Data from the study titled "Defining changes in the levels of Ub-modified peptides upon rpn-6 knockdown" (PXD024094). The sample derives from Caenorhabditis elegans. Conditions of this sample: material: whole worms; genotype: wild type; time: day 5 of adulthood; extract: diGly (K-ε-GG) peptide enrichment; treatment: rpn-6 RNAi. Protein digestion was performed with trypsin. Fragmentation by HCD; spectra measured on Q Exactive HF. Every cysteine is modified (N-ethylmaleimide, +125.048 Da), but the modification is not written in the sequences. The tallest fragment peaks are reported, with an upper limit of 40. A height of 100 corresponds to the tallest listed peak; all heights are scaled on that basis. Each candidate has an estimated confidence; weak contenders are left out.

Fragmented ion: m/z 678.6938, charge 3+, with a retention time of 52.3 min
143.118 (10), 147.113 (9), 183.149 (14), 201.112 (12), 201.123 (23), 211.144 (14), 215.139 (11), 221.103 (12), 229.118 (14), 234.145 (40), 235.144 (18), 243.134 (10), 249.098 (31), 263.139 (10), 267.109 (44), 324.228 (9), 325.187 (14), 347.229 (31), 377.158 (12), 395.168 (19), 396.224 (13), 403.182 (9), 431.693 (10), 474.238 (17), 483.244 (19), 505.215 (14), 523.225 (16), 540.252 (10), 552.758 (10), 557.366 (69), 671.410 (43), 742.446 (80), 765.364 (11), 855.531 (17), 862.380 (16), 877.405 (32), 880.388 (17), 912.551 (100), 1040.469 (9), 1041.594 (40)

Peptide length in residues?
Peptide length = 17 residues.

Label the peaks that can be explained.
y1 at 147.113, internal PI-CO at 183.149, internal IS at 201.123, internal PI at 211.144, internal LE-CO at 215.139, internal DL at 229.118, y2 at 234.145, internal LE at 243.134, b2-H2O at 249.098, b2 at 267.109, internal PII at 324.228, internal NPI at 325.187, y3 at 347.229, b3-H2O at 377.158, b3 at 395.168, internal LANP at 396.224, b6-H2O^2+ at 431.693, b4-H2O at 505.215, b4 at 523.225, b8-H2O^2+ at 552.758, y5 at 557.366, y6 at 671.410, y7 at 742.446, b5 at 765.364, y8 at 855.531, b6-H2O at 862.380, b6 at 880.388, y9 at 912.551, y10 at 1041.594

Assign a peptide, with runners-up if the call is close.
EHQQK(gg)DLEGLANPIISK (confident, 99%)

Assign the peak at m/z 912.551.
The ion y9 gives the peak at m/z 912.551; it corresponds to the last 9 residues (GLANPIISK), charge 1+.

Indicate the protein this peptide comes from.
Heat shock protein hsp-1 (hsp-1, P09446), residues 594 to 610.

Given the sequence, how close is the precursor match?
The calculated m/z equals 678.6920; accordingly, the error equals +2.7 ppm.

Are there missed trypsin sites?
None.